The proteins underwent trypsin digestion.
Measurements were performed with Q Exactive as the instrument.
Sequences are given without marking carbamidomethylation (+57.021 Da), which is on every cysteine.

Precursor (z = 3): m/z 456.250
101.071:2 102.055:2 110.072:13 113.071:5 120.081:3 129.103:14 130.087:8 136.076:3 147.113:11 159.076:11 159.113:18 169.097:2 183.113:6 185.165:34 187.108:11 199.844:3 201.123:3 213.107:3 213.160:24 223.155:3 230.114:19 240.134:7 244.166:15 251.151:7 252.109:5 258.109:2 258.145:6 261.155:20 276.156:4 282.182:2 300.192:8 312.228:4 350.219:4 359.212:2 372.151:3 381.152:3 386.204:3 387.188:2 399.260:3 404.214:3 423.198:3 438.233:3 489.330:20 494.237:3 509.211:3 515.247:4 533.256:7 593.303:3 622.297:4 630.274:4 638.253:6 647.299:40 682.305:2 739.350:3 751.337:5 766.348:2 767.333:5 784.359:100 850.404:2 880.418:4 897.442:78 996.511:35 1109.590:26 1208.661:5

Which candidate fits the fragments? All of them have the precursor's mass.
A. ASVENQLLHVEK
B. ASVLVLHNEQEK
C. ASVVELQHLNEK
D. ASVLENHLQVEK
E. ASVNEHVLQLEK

(B)

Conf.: firm
Peak annotations: imm. Q at 101.071, imm. E at 102.055, imm. H at 110.072, y1-H2O at 129.103, y1-NH3 at 130.087, y1 at 147.113, b2 at 159.076, int. SV-CO at 159.113, int. SV-H2O at 169.097, int. VL-CO at 185.165, int. SV at 187.108, int. VL at 213.160, int. LH-CO at 223.155, int. EQ-CO at 230.114, b3-H2O at 240.134, int. LH at 251.151, int. HN at 252.109, int. EQ at 258.109, b3 at 258.145, y2 at 276.156, int. SVL-H2O at 282.182, int. SVL at 300.192, int. VLV at 312.228, int. VLH at 350.219, int. NEQ at 372.151, int. HNE at 381.152, y3-H2O at 386.204, y3-NH3 at 387.188, int. SVLV at 399.260, y3 at 404.214, int. LHNE at 494.237, int. HNEQ at 509.211, y4-H2O at 515.247, y4 at 533.256, y5-NH3 at 630.274, y5 at 647.299, y6-H2O at 766.348, y6-NH3 at 767.333, y6 at 784.359, y7-NH3 at 880.418, y7 at 897.442, y8 at 996.511, y9 at 1109.590, y10 at 1208.661